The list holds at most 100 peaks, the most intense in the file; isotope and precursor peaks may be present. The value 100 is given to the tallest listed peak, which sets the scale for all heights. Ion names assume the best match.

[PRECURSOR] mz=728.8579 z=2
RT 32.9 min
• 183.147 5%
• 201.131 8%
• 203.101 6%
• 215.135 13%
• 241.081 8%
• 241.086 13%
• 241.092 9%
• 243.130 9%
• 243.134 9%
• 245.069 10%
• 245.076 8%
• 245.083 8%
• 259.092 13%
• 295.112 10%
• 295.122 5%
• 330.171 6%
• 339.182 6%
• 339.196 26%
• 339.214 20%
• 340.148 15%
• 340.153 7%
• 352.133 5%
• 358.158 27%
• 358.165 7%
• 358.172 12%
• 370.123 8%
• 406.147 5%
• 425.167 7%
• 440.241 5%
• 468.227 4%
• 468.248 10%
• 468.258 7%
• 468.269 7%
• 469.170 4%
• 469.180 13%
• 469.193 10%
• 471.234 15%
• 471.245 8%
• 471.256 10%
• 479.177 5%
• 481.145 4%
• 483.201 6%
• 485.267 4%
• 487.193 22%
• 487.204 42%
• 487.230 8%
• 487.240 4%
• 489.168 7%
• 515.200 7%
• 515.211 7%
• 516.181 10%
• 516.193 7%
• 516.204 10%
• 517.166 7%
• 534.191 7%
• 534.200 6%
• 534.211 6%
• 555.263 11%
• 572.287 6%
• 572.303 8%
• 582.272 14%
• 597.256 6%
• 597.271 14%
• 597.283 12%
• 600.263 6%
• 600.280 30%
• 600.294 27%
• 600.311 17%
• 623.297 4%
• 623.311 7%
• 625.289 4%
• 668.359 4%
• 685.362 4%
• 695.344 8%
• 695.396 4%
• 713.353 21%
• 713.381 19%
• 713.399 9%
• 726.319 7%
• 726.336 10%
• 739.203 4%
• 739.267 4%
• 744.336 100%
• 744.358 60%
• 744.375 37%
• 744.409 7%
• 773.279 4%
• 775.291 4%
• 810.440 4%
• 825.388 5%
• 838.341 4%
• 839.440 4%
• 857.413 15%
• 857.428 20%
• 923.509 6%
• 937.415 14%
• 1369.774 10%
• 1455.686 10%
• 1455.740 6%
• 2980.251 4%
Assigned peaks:
406.15: y_3+
534.20: y_4+
744.34: y_6+
857.43: y_7+
245.08: b_2+
358.16: b_3+
487.20: b_4+
600.29: b_5+
713.38: b_6+
810.44: b_7+
923.51: b_8+
259.09: y_2-H2O+
516.19: y_4-H2O+
726.34: y_6-H2O+
340.15: b_3-H2O+
469.19: b_4-H2O+
582.27: b_5-H2O+
330.17: a_3+
468.25: internal-PIQE
471.25: internal-DIEI
Candidate: EDIEIIPIQEEE
Match confidence: secure, 99%
Error: +2.2 ppm | Matched intensity: 32% | Backbone bonds with an ion: 8 of 11 | Protein match: B-lymphocyte antigen CD20 (MS4A1, P11836) | Location: 260-271 | Organism: Homo sapiens | Neutral mass: 1455.701 Da | Residues the ladder does not order: E1-D2

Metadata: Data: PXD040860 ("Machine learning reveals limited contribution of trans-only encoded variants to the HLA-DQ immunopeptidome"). The sample was sourced from Homo sapiens. Sample conditions: run type: fraction series; strain: IHW09031; material: HLA-homozygous B lymphoblastoid cells; medium: RPMI with 15% fetal bovine serum and sodium pyruvate; extract: HLA-DQ-bound peptides (SPVL3 antibody affinity eluate); fraction: RP-HPLC fraction 23. The peptides were measured without protease digestion. Instrument of acquisition: TripleTOF 5600.